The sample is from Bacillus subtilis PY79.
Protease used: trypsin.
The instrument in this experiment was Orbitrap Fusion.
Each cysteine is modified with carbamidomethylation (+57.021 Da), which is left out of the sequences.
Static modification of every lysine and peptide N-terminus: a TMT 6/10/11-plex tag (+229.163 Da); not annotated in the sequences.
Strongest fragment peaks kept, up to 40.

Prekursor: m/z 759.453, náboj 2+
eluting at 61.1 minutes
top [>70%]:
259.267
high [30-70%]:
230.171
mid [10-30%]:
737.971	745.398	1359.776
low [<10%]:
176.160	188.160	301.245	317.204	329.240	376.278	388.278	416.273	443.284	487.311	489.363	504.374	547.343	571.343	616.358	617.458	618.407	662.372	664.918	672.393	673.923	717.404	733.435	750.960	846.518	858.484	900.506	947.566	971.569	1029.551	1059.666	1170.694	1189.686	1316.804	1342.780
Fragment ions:
376.278: y1
489.363: y2
618.407: y3
733.435: y4
846.518: y5
947.566: y6
329.240: b1
443.284: b2
571.343: b3
672.393: b4
900.506: b6
1029.551: b7
301.245: a1
230.171: intact tag
First choice: VNQTIDELK
Probability correct: 99%
PTMs: only the fixed ones | Formula: C61[13C]8H118N14[15N]2O21 | Intensity explained: 26% | Cleavages seen: 8 of 8 | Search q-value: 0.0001 | From protein: Uncharacterized oxidoreductase YvaG (yvaG, O32229) | Location: 44-52 | Precursor neutral mass: 1516.891 Da